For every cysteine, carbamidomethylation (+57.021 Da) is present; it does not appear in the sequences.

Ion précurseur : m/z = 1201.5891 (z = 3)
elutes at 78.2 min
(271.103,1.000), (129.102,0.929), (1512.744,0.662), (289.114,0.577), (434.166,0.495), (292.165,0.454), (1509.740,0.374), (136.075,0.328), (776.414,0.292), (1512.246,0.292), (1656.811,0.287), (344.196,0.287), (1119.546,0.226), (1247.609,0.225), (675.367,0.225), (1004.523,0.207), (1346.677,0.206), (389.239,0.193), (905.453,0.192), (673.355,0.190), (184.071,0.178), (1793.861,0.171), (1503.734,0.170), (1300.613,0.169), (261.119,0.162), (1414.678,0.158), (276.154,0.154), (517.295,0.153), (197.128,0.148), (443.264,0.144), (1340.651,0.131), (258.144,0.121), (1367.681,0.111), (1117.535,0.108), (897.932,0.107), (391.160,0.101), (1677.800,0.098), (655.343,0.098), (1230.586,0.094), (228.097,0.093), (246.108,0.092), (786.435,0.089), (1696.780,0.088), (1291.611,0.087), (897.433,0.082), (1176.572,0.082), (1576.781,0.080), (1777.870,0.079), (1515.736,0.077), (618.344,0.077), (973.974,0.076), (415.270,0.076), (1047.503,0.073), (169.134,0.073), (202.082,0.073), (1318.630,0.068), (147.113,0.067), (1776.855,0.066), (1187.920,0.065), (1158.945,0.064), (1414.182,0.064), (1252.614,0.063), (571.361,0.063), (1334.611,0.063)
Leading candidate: [Carbamyl]-SASYKPVFVTEITDDLHFYVQDVETGTQLEK
Estimated probability: 99%
Also possible: none close
Explained intensity: 86%
Marked peaks: 129.102 = y1-H2O, 136.075 = imm(Y), 147.113 = y1, 169.134 = int PV-CO, 184.071 = b2-H2O, 197.128 = int PV, 202.082 = b2, 258.144 = y2-H2O, 261.119 = a3, 271.103 = b3-H2O, 276.154 = y2, 289.114 = b3, 292.165 = int YK, 344.196 = int PVF, 389.239 = y3, 434.166 = b4-H2O, 443.264 = int PVFV, 517.295 = y4, 618.344 = y5, 673.355 = int PVFVTE, 675.367 = y6, 776.414 = y7, 897.433 = y15^2+, 897.932 = y15^2+ isotope, 905.453 = y8, 973.974 = b17^2+, 1004.523 = y9, 1047.503 = b18^2+, 1119.546 = y10, 1230.586 = y11-NH3, 1247.609 = y11, 1252.614 = b11, 1291.611 = b22-NH3^2+, 1340.651 = y23^2+, 1346.677 = y12, 1414.182 = b24^2+, 1414.678 = b24^2+ isotope, 1503.734 = y26-NH3^2+, 1509.740 = y13, 1512.246 = y26^2+, 1512.744 = y26^2+ isotope, 1656.811 = y14, 1776.855 = y15-NH3, 1777.870 = y15-NH3 isotope, 1793.861 = y15

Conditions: Sample source (organism): Homo sapiens. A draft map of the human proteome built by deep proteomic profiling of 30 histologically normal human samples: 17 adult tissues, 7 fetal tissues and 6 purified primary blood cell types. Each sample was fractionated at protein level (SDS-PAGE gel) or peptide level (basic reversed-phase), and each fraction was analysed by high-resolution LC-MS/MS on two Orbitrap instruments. Conditions of this sample: clinical group: histologically normal; time: fetal; material: testis; extract: basic reversed-phase peptide fractionation; method: basic reversed-phase fractionation, LTQ Orbitrap Elite; fraction: 10. The digestion used trypsin. Fragmentation | HCD.